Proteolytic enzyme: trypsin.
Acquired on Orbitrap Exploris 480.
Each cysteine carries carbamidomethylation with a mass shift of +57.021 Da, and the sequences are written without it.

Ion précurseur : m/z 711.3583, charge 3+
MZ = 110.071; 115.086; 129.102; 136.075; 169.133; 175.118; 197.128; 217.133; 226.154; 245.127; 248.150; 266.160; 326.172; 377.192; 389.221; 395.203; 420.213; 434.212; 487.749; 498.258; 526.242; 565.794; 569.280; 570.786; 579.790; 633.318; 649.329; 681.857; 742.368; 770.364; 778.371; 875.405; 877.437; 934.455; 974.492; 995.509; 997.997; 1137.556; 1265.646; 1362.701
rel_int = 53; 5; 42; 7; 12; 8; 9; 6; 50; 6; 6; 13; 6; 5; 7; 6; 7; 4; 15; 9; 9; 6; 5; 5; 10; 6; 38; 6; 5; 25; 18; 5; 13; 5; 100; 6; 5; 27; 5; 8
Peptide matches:
#1 HKEMPFPKYPVEPFTER - 99%
Mods: none; Calculated monoisotopic mass: 2131.0561 Da; Precursor neutral mass: 2131.053 Da
Peak assignments: y1 at 175.118 | y5 at 649.329 | y6 at 778.371 | y7 at 877.437 | y8 at 974.492 | y8^2+ at 487.749 | y9 at 1137.556 | y9^2+ at 569.280 | y10 at 1265.646 | y11 at 1362.701 | y11^2+ at 681.857 | y16^2+ at 997.997 | b2 at 266.160 | b3 at 395.203 | b4 at 526.242 | b6 at 770.364 | b7^2+ at 434.212 | b8 at 995.509 | b8^2+ at 498.258 | b9^2+ at 579.790 | b12^2+ at 742.368 | b2-H2O at 248.150 | b3-H2O at 377.192 | b9-H2O^2+ at 570.786 | int. PV-CO at 169.133 | int. PV at 197.128 | int. PF-CO at 217.133 | int. PK at 226.154 | int. PF at 245.127 | int. PVE at 326.172 | H immonium at 110.071 | Y immonium at 136.075